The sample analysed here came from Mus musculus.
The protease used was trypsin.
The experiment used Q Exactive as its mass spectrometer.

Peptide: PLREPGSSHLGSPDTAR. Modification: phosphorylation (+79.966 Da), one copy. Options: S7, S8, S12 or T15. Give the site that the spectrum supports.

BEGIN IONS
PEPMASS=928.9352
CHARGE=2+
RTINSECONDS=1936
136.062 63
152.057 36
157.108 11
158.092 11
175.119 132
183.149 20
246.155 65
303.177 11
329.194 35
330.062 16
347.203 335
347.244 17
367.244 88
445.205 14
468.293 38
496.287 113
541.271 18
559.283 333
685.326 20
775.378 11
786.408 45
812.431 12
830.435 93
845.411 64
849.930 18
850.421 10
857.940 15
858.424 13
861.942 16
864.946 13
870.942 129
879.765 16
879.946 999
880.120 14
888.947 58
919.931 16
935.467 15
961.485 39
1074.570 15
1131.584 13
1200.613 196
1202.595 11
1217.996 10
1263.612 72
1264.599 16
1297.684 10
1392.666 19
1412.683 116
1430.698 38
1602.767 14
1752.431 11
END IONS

Site: S12. Peptide: PLREPGSSHLGS[+79.9663]PDTAR. S12 accounts for y3 at 347.203 and y5 at 559.283, which T15 cannot do. A fit to b9 at 961.485, b10 at 1074.570 and b11 at 1131.584 is obtained with S12 and not with S8. The ion evidence from b9 at 961.485, b10 at 1074.570 and b11 at 1131.584 matches a modified S12 and not a modification on S7.

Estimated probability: 0.99
Peaks accounted for: y1-H2O 157.108 | y1-NH3 158.092 | y1 175.119 | a2 183.149 | y2 246.155 | y3-H2O 329.194 | y3 347.203 | b3 367.244 | y4-NH3 445.205 | a4 468.293 | b4 496.287 | y5-H2O 541.271 | y5 559.283 | y7-H3PO4 685.326 | parent-H3PO4^2 879.946 | parent-H2O^2 919.931 | y9-H3PO4 935.467 | b9 961.485 | b10 1074.570 | b11 1131.584 | b12-H3PO4 1200.613 | y13-H3PO4 1263.612 | b14-H3PO4 1412.683